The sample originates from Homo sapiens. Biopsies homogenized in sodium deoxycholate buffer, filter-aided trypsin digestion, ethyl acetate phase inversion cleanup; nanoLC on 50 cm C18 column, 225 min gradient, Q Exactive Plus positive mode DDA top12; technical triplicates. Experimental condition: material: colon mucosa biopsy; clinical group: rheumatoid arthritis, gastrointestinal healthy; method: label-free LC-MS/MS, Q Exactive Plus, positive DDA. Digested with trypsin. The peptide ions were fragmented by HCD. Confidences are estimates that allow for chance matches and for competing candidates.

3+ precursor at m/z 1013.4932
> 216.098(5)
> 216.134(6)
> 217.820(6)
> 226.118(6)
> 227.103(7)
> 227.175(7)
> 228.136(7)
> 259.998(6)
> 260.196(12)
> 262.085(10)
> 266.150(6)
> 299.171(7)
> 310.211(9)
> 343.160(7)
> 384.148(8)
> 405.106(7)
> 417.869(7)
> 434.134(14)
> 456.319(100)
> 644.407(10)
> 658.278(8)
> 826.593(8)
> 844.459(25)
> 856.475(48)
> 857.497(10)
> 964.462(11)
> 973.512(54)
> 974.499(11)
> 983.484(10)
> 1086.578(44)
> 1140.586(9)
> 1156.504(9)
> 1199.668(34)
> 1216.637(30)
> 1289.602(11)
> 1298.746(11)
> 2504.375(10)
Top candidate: TC[+57.0215]GDVLDNLKGDC[+57.0215]YQVLIEDC[+57.0215]IPVLK selected as M+1 (0.80) / TC[+57.0215]GDVLDN[+0.9840]LKGDC[+57.0215]YQVLIEDC[+57.0215]IPVLK (0.05)
From protein: Spermine synthase (SMS, P52788)
Protein positions: 236-261
Taxon: Homo sapiens
Marked peaks (top candidate): {"y2": 260.196, "y4": 456.319, "y7": 844.459, "y8": 973.512, "y9": 1086.578, "y10": 1199.668, "y11": 1298.746, "b2": 262.085, "b4": 434.134, "internal-LI": 227.175, "internal-NL": 228.136, "internal-IPV": 310.211, "internal-LDN": 343.160, "internal-EDC[+57.0215]": 405.106}